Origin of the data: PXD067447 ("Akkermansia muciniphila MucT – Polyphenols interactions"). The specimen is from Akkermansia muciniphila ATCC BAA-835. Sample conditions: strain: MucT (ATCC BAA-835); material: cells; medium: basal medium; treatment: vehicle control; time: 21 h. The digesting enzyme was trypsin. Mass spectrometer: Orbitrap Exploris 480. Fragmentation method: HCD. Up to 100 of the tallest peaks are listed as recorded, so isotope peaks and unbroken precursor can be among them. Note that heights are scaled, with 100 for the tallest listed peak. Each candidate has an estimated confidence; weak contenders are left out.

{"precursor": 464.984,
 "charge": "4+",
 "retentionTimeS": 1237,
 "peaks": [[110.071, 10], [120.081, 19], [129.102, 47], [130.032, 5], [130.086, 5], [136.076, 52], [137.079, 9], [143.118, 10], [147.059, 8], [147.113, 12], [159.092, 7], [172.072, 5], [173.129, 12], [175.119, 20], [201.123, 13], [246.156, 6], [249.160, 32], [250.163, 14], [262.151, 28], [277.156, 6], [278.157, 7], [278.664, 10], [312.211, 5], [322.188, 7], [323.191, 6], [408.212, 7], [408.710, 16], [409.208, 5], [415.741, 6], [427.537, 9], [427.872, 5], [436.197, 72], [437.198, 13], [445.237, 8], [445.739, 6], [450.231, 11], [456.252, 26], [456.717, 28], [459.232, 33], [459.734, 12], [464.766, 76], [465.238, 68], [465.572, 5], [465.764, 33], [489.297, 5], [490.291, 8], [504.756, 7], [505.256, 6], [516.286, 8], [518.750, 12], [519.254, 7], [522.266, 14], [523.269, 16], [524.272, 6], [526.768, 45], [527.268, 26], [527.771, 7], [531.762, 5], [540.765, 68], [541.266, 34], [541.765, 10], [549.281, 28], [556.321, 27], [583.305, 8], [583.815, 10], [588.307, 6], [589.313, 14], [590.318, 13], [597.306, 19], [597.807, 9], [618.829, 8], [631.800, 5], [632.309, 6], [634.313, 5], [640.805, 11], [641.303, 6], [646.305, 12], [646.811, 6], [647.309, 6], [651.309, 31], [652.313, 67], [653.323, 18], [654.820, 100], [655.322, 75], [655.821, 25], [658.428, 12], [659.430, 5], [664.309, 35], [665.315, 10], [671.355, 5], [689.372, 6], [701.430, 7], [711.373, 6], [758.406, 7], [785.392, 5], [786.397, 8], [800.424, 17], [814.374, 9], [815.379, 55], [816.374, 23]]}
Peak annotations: 175.119 (y_1) | 262.151 (y_2) | 436.197 (y_3) | 549.281 (y_4) | 664.309 (y_5) | 408.710 (b_6 2+) | 459.232 (b_7 2+) | 540.765 (b_8 2+) | 597.306 (b_9 2+) | 654.820 (b_10 2+) | 646.305 (y_5-H2O) | 450.231 (b_7-H2O 2+) | 531.762 (b_8-H2O 2+) | 588.307 (b_9-H2O 2+) | 136.076 (Imm-Y) | 137.079 (Imm-Y iso1) | 409.208 (b_6 2+ iso1) | 437.198 (y_3 iso1) | 459.734 (b_7 2+ iso1) | 541.266 (b_8 2+ iso1) | 541.765 (b_8 2+ iso2) | 597.807 (b_9 2+ iso1) | 647.309 (y_5-H2O iso1) | 655.322 (b_10 2+ iso1) | 655.821 (b_10 2+ iso2) | 665.315 (y_5 iso1)
Top candidate: RPYRNETYLDLC(+71.04)SR
Confidence: high, 90%
Formula: C79H125N25O25S
Monoisotopic mass: 1855.8999 Da
Explained intensity: 40%
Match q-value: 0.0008
Taxon: Akkermansia muciniphila